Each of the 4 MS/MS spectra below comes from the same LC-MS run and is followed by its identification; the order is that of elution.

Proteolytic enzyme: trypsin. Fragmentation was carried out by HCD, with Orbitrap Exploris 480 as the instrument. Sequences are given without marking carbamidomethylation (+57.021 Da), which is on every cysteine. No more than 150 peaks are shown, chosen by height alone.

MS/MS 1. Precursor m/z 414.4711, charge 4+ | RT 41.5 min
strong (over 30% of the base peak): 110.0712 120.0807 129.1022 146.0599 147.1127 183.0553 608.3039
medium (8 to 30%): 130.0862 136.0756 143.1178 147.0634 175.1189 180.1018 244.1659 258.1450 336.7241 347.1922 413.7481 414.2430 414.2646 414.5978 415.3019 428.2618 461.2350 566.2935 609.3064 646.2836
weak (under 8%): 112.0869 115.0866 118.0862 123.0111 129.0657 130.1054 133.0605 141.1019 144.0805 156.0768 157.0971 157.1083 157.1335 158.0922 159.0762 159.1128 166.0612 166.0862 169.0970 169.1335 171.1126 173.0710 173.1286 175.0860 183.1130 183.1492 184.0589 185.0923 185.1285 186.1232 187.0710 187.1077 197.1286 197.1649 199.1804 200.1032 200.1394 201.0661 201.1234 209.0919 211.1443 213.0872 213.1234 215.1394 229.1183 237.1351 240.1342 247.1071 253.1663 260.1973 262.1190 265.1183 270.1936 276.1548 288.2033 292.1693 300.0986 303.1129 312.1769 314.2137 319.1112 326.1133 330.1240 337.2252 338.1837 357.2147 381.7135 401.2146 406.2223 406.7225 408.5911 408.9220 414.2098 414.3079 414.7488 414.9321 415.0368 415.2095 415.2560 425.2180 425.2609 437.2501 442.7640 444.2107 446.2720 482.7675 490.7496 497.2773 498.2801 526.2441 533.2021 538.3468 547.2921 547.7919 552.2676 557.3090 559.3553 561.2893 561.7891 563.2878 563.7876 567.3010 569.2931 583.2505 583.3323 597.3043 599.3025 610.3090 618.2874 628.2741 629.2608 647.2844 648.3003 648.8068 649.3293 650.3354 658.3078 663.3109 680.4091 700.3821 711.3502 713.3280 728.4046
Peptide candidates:
* RLTGSGGNTDIHSLAR [0.90]
Mods: none
What each peak is: 110.0712 (Imm-H); 175.1189 (y1); 428.2618 (b4); 446.2720 (y4); 583.3323 (y5); 406.2223 (y7++); 158.0922 (y1-NH3); 292.1693 (y5++); 497.2773 (b5-H2O); 561.7891 (y11-H2O++); 112.0869 (Imm-R-NH3); 406.7225 (y7++ isotope); 186.1232 (b3++); 270.1936 (b2); 253.1663 (b2-NH3); 157.1083 (y1-H2O)

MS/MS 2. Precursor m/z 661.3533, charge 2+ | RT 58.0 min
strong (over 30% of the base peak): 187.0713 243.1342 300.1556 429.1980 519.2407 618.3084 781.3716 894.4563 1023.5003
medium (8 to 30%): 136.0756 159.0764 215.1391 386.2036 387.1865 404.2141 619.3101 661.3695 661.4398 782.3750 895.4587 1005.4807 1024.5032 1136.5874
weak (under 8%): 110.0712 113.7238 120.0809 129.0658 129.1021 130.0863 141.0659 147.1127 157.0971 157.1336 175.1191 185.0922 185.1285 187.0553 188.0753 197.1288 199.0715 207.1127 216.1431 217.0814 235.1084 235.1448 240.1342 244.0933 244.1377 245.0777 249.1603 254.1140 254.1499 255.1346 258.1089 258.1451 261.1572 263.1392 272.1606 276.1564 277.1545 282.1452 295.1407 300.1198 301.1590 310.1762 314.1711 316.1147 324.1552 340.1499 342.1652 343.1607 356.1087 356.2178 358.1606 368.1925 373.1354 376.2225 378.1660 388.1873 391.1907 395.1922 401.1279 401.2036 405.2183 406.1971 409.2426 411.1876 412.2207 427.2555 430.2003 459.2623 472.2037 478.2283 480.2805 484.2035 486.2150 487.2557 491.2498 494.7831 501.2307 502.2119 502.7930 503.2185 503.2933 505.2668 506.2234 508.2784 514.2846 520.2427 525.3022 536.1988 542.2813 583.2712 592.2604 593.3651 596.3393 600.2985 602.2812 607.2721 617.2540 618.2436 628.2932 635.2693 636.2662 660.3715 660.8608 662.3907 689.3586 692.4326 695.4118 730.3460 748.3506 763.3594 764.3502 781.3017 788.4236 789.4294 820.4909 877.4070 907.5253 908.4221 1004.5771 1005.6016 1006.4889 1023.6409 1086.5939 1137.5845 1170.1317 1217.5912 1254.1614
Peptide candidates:
* DTTPSQVLAVYK [0.90]
Mods: none
What each peak is: 136.0756 (Imm-Y); 147.1127 (y1); 502.2119 (b5); 1004.5771 (y9); 129.1021 (y1-H2O); 199.0715 (b2-H2O); 907.5253 (y8); 300.1198 (b3-H2O); 502.7930 (y9++); 484.2035 (b5-H2O); 130.0863 (y1-NH3); 310.1762 (y2); 503.2933 (y9++ isotope); 593.3651 (y5); 692.4326 (y6); 480.2805 (y4); 820.4909 (y7); 503.2185 (b5 isotope); 409.2426 (y3); 217.0814 (b2)

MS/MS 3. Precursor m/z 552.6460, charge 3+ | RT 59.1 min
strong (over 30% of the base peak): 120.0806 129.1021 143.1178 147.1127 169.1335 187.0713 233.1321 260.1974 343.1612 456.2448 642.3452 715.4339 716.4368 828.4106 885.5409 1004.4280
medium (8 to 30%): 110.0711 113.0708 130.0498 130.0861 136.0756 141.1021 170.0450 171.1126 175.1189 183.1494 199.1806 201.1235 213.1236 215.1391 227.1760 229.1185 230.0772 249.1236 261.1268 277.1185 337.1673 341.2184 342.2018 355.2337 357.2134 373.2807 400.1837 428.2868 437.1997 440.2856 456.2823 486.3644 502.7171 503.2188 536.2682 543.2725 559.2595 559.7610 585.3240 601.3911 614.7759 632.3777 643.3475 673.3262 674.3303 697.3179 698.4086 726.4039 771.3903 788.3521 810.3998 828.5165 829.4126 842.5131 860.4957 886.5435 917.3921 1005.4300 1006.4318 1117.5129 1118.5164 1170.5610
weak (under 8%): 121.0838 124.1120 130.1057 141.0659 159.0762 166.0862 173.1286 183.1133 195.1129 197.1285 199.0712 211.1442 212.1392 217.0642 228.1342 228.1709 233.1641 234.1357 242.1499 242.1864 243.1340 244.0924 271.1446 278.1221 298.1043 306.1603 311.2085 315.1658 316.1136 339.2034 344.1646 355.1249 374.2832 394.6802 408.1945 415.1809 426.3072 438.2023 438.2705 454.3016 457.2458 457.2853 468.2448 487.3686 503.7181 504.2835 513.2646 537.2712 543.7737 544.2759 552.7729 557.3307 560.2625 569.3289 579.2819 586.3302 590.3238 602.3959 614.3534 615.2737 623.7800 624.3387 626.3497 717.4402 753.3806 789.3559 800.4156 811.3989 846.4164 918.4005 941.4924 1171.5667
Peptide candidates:
* KVEVEGEGLNDILIK [0.99]
Mods: none
What each peak is: 715.4339 (y6); 828.4106 (b8); 129.1021 (y1-H2O); 147.1127 (y1); 343.1612 (int. LND); 716.4368 (y6 isotope); 642.3452 (b6); 260.1974 (y2); 456.2448 (int. LNDI); 885.5409 (y8); 373.2807 (y3); 130.0861 (y1-NH3); 456.2823 (b4); 601.3911 (y5); 585.3240 (b5); 486.3644 (y4); 829.4126 (b8 isotope); 810.3998 (b8-H2O); 771.3903 (b7); 698.4086 (y6-NH3); 357.2134 (b3); 643.3475 (b6 isotope); 428.2868 (a4); 886.5435 (y8 isotope); 1170.5610 (b11); 400.1837 (int. GLND); 342.2018 (int. DIL); 828.5165 (y7); 624.3387 (b6-H2O); 717.4402 (y6 2nd isotope); 344.1646 (int. LND isotope); 811.3989 (b8-H2O isotope); 339.2034 (b3-H2O); 457.2853 (b4 isotope); 941.4924 (b9); 298.1043 (int. EGE-H2O); 602.3959 (y5 isotope); 415.1809 (int. EVEG); 800.4156 (a8); 374.2832 (y3 isotope); 242.1864 (y2-H2O); 586.3302 (b5 isotope); 244.0924 (int. GEG); 614.3534 (a6); 753.3806 (b7-H2O); 487.3686 (y4 isotope); 457.2458 (int. LNDI isotope); 228.1709 (b2); 130.1057 (y1-H2O isotope); 211.1442 (b2-NH3); 438.2705 (b4-H2O); 557.3307 (a5); 1171.5667 (b11 isotope); 316.1136 (int. EGE)
Likely also present: M[Oxidation]IFELSEDHVMMR (3+), giving 175.1189 (y1); 261.1268 (b2); 306.1603 (y2); 408.1945 (b3); 437.1997 (y3); 536.2682 (y4); 673.3262 (y5); 788.3521 (y6); 917.3921 (y7); 1004.4280 (y8); 1117.5129 (y9)

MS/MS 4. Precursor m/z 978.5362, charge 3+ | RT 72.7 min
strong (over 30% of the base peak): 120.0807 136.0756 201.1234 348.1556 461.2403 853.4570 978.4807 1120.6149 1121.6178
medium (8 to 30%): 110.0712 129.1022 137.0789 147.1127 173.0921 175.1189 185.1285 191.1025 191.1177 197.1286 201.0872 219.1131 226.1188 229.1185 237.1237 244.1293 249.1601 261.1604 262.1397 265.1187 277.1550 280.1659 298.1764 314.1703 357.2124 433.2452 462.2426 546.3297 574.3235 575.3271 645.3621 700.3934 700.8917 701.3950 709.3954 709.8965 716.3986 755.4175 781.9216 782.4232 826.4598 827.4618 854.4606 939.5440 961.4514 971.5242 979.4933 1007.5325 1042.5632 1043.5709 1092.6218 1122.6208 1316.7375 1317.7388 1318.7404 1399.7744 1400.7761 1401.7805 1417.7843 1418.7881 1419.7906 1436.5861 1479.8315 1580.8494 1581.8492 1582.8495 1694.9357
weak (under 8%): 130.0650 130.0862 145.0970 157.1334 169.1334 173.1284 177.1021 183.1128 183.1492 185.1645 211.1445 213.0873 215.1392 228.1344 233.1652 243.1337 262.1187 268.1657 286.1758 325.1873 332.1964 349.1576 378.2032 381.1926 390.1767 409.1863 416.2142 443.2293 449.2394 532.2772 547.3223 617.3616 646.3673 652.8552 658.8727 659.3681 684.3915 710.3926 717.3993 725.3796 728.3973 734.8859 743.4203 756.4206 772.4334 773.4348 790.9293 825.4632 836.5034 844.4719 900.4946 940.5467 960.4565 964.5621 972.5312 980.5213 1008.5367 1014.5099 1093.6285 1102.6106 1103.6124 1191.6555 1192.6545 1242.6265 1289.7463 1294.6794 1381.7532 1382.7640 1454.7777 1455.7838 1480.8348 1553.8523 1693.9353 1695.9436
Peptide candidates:
* ERPIGAIVQFGGQTPLNIAAQLQEAGVR [0.90]
Mods: none
What each peak is: 120.0807 (Imm-F); 1581.8492 (y15 isotope); 1580.8494 (y15); 1042.5632 (y10); 782.4232 (y15-NH3++); 971.5242 (y9); 1582.8495 (y15 2nd isotope); 1479.8315 (y14); 1043.5709 (y10 isotope); 755.4175 (y7-NH3); 277.1550 (b5++); 781.9216 (y15-H2O++); 175.1189 (y1); 964.5621 (b9); 900.4946 (y8); 1454.7777 (b14); 790.9293 (y15++); 1480.8348 (y14 isotope); 378.2032 (y7-NH3++); 772.4334 (y7); 1382.7640 (y13); 756.4206 (y7-NH3 isotope); 773.4348 (y7 isotope); 972.5312 (y9 isotope); 836.5034 (b8); 1455.7838 (b14 isotope)